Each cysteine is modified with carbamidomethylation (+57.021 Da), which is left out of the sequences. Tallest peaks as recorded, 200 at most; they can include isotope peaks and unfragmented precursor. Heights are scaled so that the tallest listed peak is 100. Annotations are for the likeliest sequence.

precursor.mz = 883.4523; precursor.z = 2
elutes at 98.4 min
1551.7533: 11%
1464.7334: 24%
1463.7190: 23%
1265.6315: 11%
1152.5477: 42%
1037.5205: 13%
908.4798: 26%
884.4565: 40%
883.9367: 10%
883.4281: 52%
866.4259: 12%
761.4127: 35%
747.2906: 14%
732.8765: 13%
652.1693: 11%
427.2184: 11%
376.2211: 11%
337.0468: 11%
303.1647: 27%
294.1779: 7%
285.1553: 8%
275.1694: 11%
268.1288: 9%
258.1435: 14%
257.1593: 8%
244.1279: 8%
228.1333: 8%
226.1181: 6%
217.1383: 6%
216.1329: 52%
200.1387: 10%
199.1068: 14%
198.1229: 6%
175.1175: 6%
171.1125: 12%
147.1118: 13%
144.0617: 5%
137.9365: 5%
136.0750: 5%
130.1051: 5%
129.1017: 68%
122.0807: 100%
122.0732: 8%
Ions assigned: 147.1118 = y1 +K; 275.1694 = y2 +Q; 376.2211 = y3 +T; 761.4127 = y7; 908.4798 = y8 +F; 1037.5205 = y9 +E; 1152.5477 = y10 +D; 1265.6315 = y11 +L; 1463.7190 = y13 +PT; 216.1329 = b2 +SK; 303.1647 = b3 +S; 129.1017 = y1-H2O; 257.1593 = y2-H2O; 258.1435 = y2-NH3; 198.1229 = b2-H2O; 199.1068 = b2-NH3; 285.1553 = b3-H2O; 200.1387 = int NL-CO; 228.1333 = int NL; 427.2184 = int PTLD; 130.1051 = y1-H2O isotope; 217.1383 = b2 isotope; 1464.7334 = y13 isotope
Top hit: SKSPTLDEFGTNLTQK
Certainty: secure, 99%
Other possibilities: n/a
Calculated mass: 1764.8894 Da; Mass error: +0.4 ppm; Bond coverage: 10 of 15; Order not fixed by the main ion series: S1-K2, P4-T5, G10-L13

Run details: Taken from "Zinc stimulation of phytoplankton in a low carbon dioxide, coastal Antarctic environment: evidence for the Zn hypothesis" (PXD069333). Sample conditions: organism: marine phytoplankton community (marine metagenome); material: seawater particulate biomass on GFF filter; setting: coastal Antarctic surface ocean, shipboard incubation; treatment: iron + zinc. Proteins were cut into peptides with trypsin. Instrument | Orbitrap Fusion.